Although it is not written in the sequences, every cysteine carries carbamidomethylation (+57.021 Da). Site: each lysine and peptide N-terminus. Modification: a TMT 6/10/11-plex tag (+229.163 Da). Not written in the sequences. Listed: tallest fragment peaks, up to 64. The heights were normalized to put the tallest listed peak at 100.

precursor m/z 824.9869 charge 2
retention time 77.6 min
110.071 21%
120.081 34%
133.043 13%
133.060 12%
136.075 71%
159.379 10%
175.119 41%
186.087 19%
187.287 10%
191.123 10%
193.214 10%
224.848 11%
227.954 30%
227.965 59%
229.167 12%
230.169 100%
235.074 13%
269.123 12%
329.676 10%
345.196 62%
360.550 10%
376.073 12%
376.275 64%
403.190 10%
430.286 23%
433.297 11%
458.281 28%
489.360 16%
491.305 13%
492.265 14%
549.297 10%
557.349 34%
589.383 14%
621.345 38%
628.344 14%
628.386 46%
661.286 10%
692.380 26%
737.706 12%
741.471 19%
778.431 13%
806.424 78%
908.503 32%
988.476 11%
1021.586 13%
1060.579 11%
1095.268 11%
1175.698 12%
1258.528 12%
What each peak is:
y1: 376.275
y3: 589.383
y6: 908.503
y7: 1021.586
b1: 345.196
b2: 458.281
b3: 557.349
b4: 628.386
b5: 741.471
b8: 1060.579
a2: 430.286
imm(F): 120.081
whole tag: 230.169
Candidate sequences:
1. DIVAIGFDVNK (secure, 99%)
Modifications: only the fixed ones
Theoretical neutral mass: 1647.9602 Da
Precursor mass error: -0.5 ppm
Share of listed intensity explained: 41%
Cleavages seen: 7 of 10
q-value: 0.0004
Protein's organism: Drosophila melanogaster
Stretches of unproven order: G6-D8, V9-N10

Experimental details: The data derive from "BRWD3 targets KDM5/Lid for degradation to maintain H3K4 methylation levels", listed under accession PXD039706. Sample organism: Drosophila melanogaster. Recorded for this sample: material: embryos; time: 18-24 h after egg laying; extract: anti-HA immunoprecipitation; mixed conditions: BRWD3-HA IP and Oregon-R control IP, 3 replicates each. enzyme=trypsin. Precursors were fragmented using HCD; instrument: Orbitrap Fusion.